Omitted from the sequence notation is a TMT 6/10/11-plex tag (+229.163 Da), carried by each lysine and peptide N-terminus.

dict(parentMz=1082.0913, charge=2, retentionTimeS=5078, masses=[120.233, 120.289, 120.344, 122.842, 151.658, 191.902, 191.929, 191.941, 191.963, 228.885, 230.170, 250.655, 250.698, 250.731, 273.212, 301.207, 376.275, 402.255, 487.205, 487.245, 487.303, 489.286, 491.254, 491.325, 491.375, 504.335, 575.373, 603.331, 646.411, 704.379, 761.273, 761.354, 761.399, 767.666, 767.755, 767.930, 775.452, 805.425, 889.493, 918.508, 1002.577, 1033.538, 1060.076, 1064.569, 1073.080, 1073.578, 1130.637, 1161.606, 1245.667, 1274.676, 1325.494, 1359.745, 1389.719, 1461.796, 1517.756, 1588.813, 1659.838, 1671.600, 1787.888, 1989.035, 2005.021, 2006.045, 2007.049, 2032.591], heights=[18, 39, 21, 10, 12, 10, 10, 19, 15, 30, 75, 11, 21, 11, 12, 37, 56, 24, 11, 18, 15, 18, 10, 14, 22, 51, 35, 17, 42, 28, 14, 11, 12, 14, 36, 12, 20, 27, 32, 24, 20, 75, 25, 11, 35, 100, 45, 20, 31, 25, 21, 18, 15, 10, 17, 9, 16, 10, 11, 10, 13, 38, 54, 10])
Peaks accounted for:
376.28  y1 +K
504.34  y2 +Q
575.37  y3 +A
646.41  y4 +A
775.45  y5 +E
889.49  y6 +N
1002.58  y7 +L
1130.64  y8 +Q
1245.67  y9 +D
301.21  b1 +A
402.26  b2 +T
489.29  b3 +S
603.33  b4 +N
704.38  b5 +T
805.43  b6 +T
918.51  b7 +I
1033.54  b8 +D
1274.68  b10 +QL
1517.76  b12 +NE
1588.81  b13 +A
1659.84  b14 +A
1787.89  b15 +Q
487.30  y2-NH3
273.21  a1
1073.08  parent-H2O++
1073.58  parent-NH3++
230.17  cleaved tag
Peptide call: ATSNTTIDQLNEAAQK (confidence 99%)
Mods: only the fixed ones
Calculated monoisotopic mass: 2162.1585 Da
Mass error: +4.4 ppm
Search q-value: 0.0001
From protein: Uncharacterized protein (BWR10_12865, A0A0E3CPC0)
Precursor neutral mass: 2162.168 Da
Residues the ladder does not order: none

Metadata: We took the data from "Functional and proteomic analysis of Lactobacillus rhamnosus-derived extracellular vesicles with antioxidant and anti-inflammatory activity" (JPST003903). Organism(s): Lacticaseibacillus rhamnosus. For digestion, trypsin was used. MS2 fragmentation method: HCD.